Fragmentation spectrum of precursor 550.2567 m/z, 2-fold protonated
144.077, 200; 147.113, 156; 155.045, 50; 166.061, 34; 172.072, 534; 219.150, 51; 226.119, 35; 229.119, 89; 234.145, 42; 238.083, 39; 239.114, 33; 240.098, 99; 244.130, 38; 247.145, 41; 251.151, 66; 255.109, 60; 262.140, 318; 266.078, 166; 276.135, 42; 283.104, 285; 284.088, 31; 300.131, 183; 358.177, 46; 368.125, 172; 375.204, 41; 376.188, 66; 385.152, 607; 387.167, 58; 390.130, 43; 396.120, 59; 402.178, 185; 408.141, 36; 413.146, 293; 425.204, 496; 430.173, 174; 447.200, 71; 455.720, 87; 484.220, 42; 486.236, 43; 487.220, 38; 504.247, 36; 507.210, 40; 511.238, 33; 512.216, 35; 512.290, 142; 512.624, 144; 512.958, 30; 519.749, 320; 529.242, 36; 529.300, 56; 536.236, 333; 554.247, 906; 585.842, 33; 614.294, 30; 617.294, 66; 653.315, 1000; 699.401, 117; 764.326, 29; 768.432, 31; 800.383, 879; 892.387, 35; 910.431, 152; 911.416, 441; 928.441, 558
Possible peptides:
  [+43.0058]-QQFVEYDK (prob. 80%)
Assigned peaks:
a1: 144.077
y1: 147.113
b1: 172.072
internal FV-CO: 219.150
internal VE: 229.119
y2-H2O: 244.130
internal FV: 247.145
y2: 262.140
internal QF: 276.135
b2-NH3: 283.104
b2: 300.131
internal FVE-H2O: 358.177
internal QFV: 375.204
internal FVE: 376.188
internal EYD-H2O: 390.130
internal EYD: 408.141
y3: 425.204
b3-NH3: 430.173
b3: 447.200
y7-H2O++: 455.720
internal QFVE: 504.247
internal VEYD: 507.210
b4-NH3: 529.242
y4-H2O: 536.236
y4: 554.247
y5: 653.315
y6: 800.383
y7-H2O: 910.431
y7-NH3: 911.416
y7: 928.441

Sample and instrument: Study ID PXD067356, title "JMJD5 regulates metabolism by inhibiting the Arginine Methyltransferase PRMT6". Species in the dataset: Homo sapiens and Mus musculus. Peptides were produced with trypsin as the protease. Fragmentation: HCD; instrument: Orbitrap Fusion Lumos.